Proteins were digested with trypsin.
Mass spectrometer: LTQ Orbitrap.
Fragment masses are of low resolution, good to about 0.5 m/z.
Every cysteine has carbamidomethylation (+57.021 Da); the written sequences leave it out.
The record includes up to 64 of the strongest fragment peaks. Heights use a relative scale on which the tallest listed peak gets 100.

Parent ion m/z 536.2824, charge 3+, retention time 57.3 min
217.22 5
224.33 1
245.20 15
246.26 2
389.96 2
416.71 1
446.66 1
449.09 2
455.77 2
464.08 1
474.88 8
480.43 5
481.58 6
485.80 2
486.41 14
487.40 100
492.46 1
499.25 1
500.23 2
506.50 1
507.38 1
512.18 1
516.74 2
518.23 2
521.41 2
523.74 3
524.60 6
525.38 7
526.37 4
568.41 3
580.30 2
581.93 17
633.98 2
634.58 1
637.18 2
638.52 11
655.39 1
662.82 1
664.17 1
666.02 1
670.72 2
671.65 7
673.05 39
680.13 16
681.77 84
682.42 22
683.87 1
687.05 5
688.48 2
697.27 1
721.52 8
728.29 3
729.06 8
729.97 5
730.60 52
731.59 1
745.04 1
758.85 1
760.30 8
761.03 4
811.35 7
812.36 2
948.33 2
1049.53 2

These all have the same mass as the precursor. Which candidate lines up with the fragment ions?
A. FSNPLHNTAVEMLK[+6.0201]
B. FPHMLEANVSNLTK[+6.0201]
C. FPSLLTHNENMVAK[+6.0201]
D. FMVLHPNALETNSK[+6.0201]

It's C: FPSLLTHNENMVAK[+6.0201]. b and y ion matches: 8 for A, 6 for B, 15 for C and 6 for D.

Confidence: 0.99
Peak identities: 811.35 = y(7), 474.88 = y(8)++, 1049.53 = y(9), 525.38 = y(9)++, 581.93 = y(10)++, 638.52 = y(11)++, 681.77 = y(12)++, 730.60 = y(13)++, 487.40 = y(13)+++, 245.20 = b(2), 673.05 = y(12)-H2O++, 721.52 = y(13)-H2O++, 217.22 = a(2), 812.36 = y(7) isotope